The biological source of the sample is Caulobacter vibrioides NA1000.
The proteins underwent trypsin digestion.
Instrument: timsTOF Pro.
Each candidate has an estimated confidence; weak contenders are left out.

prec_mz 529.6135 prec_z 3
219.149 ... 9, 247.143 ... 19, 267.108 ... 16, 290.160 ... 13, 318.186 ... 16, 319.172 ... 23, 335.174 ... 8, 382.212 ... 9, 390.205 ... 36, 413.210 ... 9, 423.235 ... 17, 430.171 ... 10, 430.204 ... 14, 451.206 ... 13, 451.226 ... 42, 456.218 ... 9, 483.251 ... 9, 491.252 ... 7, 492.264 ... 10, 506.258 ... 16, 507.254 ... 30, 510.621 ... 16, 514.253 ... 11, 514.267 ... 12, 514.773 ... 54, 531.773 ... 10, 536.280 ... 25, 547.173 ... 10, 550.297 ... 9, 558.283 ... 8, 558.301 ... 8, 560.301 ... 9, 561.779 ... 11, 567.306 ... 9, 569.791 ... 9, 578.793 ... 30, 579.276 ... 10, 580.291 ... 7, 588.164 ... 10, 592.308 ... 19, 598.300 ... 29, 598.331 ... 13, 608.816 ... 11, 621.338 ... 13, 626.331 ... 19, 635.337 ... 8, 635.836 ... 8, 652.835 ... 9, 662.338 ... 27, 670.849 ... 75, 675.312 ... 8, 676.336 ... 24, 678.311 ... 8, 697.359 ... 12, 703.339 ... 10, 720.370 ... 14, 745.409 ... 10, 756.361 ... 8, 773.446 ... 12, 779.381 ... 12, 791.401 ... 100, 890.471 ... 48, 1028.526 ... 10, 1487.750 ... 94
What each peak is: 319.17 [y(3)]; 390.21 [y(4)]; 491.25 [y(5)]; 592.31 [y(6)]; 720.37 [y(7)]; 791.40 [y(8)]; 890.47 [y(9)]; 514.27 [y(10)++]; 578.79 [y(11)++]; 635.34 [y(12)++]; 670.85 [y(13)++]; 1487.75 [y(14)]; 247.14 [b(2)]; 318.19 [b(3)]; 560.30 [b(5)]; 697.36 [b(6)]; 703.34 [y(7)-NH3]; 569.79 [y(11)-H2O++]; 662.34 [y(13)-NH3++]; 626.33 [b(12)-NH3++]; 219.15 [a(2)]; 267.11 [internal-EH]; 451.23 [internal-ALEH]; 635.84 [y(12)++ M+1]
Ranked matches:
* VFALEHVAQTTASGR - confident, 99%
Chemical formula: C69H111N21O22
Calculated monoisotopic mass: 1585.8213 Da
Mass error: -1.6 ppm
Intensity explained: 56%
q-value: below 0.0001
Protein match: RHH DNA-binding protein (CCNA_01597, A0A0H3C8C6)
Position in protein: 61-75
Species: Caulobacter vibrioides
Measured neutral mass: 1585.819 Da